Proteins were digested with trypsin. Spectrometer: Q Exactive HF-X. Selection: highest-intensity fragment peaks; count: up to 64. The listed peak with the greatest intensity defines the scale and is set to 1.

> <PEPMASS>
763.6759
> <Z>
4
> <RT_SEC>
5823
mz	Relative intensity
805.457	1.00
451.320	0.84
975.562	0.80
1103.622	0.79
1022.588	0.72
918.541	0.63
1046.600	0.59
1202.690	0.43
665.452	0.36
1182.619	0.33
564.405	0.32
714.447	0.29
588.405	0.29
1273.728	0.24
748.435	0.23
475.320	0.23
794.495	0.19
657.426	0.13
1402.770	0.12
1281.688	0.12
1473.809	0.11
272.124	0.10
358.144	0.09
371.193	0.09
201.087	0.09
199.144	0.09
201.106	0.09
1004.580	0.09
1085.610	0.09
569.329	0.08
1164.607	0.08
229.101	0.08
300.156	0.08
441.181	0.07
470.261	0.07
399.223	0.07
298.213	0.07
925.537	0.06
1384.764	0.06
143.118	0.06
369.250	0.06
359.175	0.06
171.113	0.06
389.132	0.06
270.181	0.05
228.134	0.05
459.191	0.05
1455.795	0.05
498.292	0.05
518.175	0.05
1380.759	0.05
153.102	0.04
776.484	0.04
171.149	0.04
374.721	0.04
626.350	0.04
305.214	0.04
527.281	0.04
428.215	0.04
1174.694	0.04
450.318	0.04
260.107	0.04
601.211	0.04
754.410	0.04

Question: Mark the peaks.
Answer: 451.32 [y1] | 564.41 [y2] | 665.45 [y3] | 794.50 [y4] | 925.54 [y5] | 1022.59 [y6] | 1182.62 [y7] | 1281.69 [y8] | 1380.76 [y9] | 475.32 [b2] | 588.41 [b3] | 748.44 [b4] | 805.46 [b5] | 918.54 [b6] | 975.56 [b7] | 1046.60 [b8] | 1103.62 [b9] | 1202.69 [b10] | 1273.73 [b11] | 1402.77 [b12] | 1473.81 [b13] | 776.48 [y4-H2O] | 1004.58 [y6-H2O] | 1164.61 [y7-H2O] | 1085.61 [b9-H2O] | 1384.76 [b12-H2O] | 1455.80 [b13-H2O] | 1174.69 [a10] | 143.12 [internal GL-CO] | 171.11 [internal GL] | 171.15 [internal VV-CO] | 199.14 [internal VV] | 201.09 [internal AE] | 201.11 [internal PM-CO] | 228.13 [internal GLG] | 229.10 [internal PM] | 260.11 [internal VC[+57.0215]] | 270.18 [internal AVV] | 272.12 [internal AEA] | 298.21 [internal VVV] | 300.16 [internal VAE] | 358.14 [internal PME] | 359.18 [internal VVC[+57.0215]] | 369.25 [internal AVVV] | 371.19 [internal VAEA] | 389.13 [internal C[+57.0215]PM] | 399.22 [internal EAVV] | 459.19 [internal PMET] | 518.18 [internal C[+57.0215]PME] | 305.21 [intact tag]

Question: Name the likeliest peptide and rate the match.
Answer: [+304.2071]-GLLC[+57.0215]GLGAGVAEAVVVVC[+57.0215]PMETIK[+304.2071]
Conf.: near certain

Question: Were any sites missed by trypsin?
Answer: Count: 0.

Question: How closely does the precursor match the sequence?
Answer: Calculated m/z: 763.6780; error: -2.7 ppm.